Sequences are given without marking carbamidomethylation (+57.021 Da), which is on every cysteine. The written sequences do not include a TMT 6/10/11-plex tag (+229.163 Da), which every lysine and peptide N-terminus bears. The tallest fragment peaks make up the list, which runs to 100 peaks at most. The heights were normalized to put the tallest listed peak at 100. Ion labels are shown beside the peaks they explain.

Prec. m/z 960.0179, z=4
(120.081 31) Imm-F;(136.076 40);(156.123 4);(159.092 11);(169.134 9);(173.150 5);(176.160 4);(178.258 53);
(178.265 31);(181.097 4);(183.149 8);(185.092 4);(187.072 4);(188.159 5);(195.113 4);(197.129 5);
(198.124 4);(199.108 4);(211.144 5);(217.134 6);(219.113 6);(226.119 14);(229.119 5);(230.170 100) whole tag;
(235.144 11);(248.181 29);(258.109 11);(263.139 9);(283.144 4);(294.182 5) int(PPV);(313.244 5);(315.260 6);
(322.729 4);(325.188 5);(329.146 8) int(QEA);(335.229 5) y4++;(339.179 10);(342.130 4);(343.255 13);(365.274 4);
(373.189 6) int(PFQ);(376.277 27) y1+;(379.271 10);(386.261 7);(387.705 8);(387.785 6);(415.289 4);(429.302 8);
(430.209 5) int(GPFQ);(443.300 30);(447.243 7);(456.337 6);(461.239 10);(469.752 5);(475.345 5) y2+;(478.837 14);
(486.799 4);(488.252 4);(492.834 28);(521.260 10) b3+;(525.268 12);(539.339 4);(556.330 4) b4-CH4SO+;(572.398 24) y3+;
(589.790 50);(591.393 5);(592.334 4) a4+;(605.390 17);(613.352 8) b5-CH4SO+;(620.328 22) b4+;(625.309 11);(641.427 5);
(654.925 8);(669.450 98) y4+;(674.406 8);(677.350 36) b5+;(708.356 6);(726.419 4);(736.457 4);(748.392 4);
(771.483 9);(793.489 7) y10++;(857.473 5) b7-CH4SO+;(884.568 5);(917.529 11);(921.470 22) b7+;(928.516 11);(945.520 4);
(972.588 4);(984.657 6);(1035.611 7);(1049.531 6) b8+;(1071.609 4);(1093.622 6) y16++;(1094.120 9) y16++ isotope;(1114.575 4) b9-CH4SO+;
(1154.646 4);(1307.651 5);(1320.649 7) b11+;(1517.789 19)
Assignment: GSM[+15.9949]VGPFQEAAFALPISGMDKPVFTDPPVK (0.90)
Modifications: oxidation on M3
Formula: C168[13C]12H281N36[15N]3O48S2
Calculated monoisotopic mass: 3836.0501 Da
Mass error: -2.0 ppm
Explained intensity: 39%
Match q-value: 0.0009

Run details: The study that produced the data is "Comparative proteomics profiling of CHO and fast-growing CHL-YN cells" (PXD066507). The sample was taken from Cricetulus griseus. Proteolytic enzyme: trypsin. Spectra were acquired by HCD fragmentation; the instrument was Orbitrap Fusion Lumos.